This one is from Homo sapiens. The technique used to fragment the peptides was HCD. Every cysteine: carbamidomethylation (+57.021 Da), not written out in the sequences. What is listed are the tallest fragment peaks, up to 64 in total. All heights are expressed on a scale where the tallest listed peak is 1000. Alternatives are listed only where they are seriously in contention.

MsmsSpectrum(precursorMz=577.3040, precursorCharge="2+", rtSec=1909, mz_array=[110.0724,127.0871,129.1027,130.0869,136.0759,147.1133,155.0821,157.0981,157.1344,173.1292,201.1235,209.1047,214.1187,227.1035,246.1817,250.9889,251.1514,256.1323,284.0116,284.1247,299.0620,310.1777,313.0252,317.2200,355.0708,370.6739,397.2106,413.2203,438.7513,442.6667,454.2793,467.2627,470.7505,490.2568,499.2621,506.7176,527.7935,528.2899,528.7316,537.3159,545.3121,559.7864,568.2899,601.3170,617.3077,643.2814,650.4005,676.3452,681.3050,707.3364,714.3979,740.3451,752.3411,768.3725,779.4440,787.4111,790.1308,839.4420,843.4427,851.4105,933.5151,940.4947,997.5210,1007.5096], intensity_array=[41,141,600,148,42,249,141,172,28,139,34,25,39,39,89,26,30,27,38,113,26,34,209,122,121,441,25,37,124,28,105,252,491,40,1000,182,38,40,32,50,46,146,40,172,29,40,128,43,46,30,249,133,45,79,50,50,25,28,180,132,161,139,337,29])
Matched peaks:
| m/z | ion |
|---|---|
| 147.1133 | y1 +K |
| 246.1817 | y2 +V |
| 317.2200 | y3 +A |
| 454.2793 | y4 +H |
| 601.3170 | y5 +M(ox) |
| 714.3979 | y6 +L |
| 843.4427 | y7 +E |
| 940.4947 | y8 +P |
| 470.7505 | y8++ |
| 997.5210 | y9 +G |
| 499.2621 | y9++ |
| 157.0981 | b2 +GV |
| 214.1187 | b3 +G |
| 1007.5096 | b10 |
| 130.0869 | y1-NH3 |
| 537.3159 | y5-CH4SO |
| 650.4005 | y6-CH4SO |
| 779.4440 | y7-CH4SO |
| 413.2203 | y7-H2O++ |
| 438.7513 | y8-CH4SO++ |
| 933.5151 | y9-CH4SO |
| 467.2627 | y9-CH4SO++ |
| 490.2568 | y9-H2O++ |
| 129.1027 | a2 |
| 545.3121 | parent-CH4SO++ |
| 127.0871 | internal-GP-CO |
| 155.0821 | internal-GP |
| 209.1047 | internal-HA |
| 227.1035 | internal-PE |
| 284.1247 | internal-GPE |
| 397.2106 | internal-GPEL |
| 110.0724 | imm H |
Top candidate: GVGPELM(ox)HAVK, confident
Modifications: oxidation on M7
Molecular formula: C50H84N14O15S
Matched intensity: 70%
Backbone bonds with an ion: 9 of 10
Protein match: Isocitrate dehydrogenase [NAD] subunit beta, mitochondrial (IDH3B, O43837)
Residues whose order the peaks leave open: G1-V2